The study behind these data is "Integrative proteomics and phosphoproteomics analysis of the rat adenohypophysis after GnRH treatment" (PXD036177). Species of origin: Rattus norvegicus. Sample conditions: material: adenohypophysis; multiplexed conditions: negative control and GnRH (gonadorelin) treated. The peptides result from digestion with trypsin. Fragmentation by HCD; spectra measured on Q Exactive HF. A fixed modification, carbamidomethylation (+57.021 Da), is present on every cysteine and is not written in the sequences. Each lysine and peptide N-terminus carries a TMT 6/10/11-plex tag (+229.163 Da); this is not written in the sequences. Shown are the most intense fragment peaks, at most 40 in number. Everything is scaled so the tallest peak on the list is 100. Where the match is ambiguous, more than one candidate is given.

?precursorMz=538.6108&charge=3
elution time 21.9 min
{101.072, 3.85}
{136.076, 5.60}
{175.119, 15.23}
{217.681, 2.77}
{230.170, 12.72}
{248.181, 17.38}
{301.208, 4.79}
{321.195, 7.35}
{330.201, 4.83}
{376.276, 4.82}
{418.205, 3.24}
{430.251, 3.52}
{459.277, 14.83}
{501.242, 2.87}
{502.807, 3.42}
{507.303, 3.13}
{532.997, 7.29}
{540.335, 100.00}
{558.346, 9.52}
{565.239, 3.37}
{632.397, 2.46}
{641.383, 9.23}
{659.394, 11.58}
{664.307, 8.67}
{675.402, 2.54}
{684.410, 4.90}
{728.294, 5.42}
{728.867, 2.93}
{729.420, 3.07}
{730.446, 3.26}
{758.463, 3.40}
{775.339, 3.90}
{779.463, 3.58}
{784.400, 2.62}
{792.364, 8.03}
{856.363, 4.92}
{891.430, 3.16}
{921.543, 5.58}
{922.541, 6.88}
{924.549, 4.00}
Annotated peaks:
101.072,imm(Q)
136.076,imm(Y)
175.119,y1
230.170,intact tag
418.205,y3
459.277,b2
501.242,y4-CH4SO
540.335,b3-H2O
558.346,b3
565.239,y4
641.383,b4-H2O
659.394,b4
664.307,y5-CH4SO
758.463,b5
792.364,y6-CH4SO
856.363,y6
891.430,y7-CH4SO
Putative peptide: TQVTVQYM(ox)QDR
Probability: 0.99
Molecular formula: C65[13C]4H113N18[15N]O23S; Theoretical neutral mass: 1612.8082 Da; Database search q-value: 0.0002; Measured neutral mass: 1612.811 Da; Stretches of unproven order: T1-Q2, Q6-Y7, Q9-D10